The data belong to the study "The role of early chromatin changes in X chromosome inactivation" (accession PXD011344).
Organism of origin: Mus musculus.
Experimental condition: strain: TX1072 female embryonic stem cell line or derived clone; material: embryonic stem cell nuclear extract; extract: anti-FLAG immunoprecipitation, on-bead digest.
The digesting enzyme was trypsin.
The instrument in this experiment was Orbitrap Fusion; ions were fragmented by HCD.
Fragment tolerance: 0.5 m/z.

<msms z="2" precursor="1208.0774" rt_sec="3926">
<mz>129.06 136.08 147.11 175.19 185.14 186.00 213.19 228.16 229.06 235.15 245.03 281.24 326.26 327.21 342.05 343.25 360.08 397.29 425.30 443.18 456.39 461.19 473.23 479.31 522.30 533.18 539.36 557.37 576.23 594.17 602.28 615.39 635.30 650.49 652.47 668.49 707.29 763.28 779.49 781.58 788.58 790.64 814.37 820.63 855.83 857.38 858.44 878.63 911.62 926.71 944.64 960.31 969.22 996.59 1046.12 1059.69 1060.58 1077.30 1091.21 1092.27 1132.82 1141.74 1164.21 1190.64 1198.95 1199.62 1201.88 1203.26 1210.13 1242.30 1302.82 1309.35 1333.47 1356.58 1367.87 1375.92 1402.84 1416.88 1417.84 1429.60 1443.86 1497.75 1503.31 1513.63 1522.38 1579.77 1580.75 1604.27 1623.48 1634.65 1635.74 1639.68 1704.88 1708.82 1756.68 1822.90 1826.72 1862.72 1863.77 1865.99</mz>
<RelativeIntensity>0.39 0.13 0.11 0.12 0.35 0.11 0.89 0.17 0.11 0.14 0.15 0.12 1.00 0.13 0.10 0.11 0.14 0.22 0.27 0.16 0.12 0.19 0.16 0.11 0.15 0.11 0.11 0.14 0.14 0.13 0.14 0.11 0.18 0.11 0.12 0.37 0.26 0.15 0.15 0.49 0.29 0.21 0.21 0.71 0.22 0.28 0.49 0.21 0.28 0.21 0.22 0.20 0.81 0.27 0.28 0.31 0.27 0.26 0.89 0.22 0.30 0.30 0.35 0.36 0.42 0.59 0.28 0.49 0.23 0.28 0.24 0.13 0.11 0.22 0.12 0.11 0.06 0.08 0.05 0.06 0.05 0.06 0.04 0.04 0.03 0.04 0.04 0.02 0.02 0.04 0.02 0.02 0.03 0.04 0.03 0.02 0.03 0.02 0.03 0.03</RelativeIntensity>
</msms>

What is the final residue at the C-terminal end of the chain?
Aspartate, i.e. D.

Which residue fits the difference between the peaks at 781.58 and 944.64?
Measured gap 163.06 versus residue mass 163.06: a match to tyrosine (Y).

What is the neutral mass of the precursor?
By the relation M = (m/z − 1.00728) × 2, M is 2414.140 Da.

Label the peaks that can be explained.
{"136.08": "imm(Y)", "185.14": "a2", "213.19": "b2", "235.15": "y2", "326.26": "b3", "397.29": "a4", "425.30": "b4", "461.19": "y4-H2O", "479.31": "y4", "576.23": "y5-H2O", "594.17": "y5", "650.49": "b6-H2O", "668.49": "b6", "707.29": "y6", "781.58": "b7", "790.64": "b13^2+", "911.62": "b15^2+", "926.71": "b8-H2O", "944.64": "b8", "969.22": "b16^2+", "1059.69": "b9", "1091.21": "b18^2+", "1141.74": "b19^2+", "1198.95": "precursor-H2O^2+", "1302.82": "b11", "1356.58": "y11", "1416.88": "b12", "1417.84": "b12 13C", "1579.77": "b13", "1580.75": "b13 13C", "1634.65": "y13", "1635.74": "y13 13C", "1708.82": "b14", "1862.72": "y15", "1863.77": "y15 13C"}

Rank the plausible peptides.
VLLVKDIYDKDNYELDEDTD (high)

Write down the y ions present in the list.
y2, y4, y5, y6, y11, y13 and y15.

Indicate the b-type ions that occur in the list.
b2, b3, b4, b6, b7, b8, b9, b11, b12, b13, b14, b15, b16, b18 and b19.